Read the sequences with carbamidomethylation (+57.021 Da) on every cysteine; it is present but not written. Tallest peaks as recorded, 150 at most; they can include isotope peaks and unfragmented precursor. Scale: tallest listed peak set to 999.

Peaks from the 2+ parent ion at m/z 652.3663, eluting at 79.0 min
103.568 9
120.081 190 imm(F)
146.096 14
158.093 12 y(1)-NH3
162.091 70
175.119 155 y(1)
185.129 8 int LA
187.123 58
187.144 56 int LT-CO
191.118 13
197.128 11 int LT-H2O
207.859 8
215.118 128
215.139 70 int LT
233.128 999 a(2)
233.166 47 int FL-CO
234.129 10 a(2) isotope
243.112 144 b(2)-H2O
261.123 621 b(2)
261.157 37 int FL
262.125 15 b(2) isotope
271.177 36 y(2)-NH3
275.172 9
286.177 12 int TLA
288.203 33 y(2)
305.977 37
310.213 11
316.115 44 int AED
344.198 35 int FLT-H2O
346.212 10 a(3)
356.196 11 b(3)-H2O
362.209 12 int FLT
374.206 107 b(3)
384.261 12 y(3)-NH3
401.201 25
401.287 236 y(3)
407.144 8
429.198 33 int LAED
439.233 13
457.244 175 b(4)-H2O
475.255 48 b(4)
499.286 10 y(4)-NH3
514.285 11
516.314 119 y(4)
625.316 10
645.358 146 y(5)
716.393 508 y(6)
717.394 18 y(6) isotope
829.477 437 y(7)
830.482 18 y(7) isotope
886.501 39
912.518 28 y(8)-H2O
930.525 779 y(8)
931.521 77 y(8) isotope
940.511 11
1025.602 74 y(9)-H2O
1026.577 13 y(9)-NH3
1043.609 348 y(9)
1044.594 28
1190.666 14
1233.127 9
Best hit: [+42.0106]-AFLTLAEDILR (80%)

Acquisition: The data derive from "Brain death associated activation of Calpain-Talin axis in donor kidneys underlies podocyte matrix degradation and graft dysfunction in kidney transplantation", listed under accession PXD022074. The sample under study is from Homo sapiens. Experimental condition: run type: fraction series; material: kidney cortex biopsy, pooled; fraction: gel slice 20. Cleavage enzyme: trypsin. Instrument used: Q Exactive HF.